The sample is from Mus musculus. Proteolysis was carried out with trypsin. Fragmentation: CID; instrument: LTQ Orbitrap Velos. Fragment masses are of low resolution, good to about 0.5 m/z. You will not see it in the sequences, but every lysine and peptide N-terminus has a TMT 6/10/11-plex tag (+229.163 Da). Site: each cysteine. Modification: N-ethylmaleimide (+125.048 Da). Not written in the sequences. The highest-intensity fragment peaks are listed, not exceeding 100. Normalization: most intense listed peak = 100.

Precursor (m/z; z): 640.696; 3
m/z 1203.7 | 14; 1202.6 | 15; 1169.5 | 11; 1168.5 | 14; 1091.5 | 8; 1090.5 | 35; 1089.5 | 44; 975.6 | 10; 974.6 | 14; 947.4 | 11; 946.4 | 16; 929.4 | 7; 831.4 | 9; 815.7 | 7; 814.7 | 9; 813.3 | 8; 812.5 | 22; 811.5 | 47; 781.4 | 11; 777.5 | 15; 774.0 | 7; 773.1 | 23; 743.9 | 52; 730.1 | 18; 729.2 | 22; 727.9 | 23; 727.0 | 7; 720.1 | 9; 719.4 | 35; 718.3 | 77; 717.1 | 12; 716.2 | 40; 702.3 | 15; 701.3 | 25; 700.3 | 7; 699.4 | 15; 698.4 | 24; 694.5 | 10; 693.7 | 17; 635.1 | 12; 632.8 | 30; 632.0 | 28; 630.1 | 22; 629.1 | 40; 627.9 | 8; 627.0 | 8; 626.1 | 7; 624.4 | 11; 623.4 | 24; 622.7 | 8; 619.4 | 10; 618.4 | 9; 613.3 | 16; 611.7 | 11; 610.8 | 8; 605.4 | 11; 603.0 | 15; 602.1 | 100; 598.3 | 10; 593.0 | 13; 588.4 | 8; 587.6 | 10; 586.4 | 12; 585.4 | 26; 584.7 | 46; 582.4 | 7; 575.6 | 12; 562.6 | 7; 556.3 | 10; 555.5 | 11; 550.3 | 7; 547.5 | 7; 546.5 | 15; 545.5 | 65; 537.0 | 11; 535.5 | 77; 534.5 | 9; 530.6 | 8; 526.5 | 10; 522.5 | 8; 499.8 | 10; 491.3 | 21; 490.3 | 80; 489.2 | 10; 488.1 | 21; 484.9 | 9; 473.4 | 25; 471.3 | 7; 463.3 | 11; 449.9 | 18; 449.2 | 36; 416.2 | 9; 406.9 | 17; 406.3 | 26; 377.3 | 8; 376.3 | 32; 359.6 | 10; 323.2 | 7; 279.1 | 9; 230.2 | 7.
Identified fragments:
376.3	y1
490.3	y2
718.3	y3
359.6	y3++
831.4	y4
416.2	y4++
946.4	y5
555.5	y6++
611.7	y7++
471.3	b2
698.4	b4
811.5	b5
406.3	b5++
974.6	b6
1089.5	b7
545.5	b7++
1202.6	b8
602.1	b8++
716.2	b9++
701.3	y3-NH3
929.4	y5-NH3
593.0	b8-H2O++
773.1	b10++ or y10-H2O++
377.3	y1 isotope
491.3	y2 isotope
702.3	y3-NH3 isotope
719.4	y3 isotope
812.5	b5 isotope
947.4	y5 isotope
975.6	b6 isotope
1090.5	b7 isotope
1203.7	b8 isotope
ID: QILNIYDLCNK (confident)
Cleavages seen: 8 of 10 | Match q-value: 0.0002 | Protein match: Vacuolar protein sorting-associated protein 11 homolog (Vps11, Q91W86) | Organism: Mus musculus | Neutral mass: 1919.066 Da | Residues whose order the peaks leave open: Q1-I2, L3-N4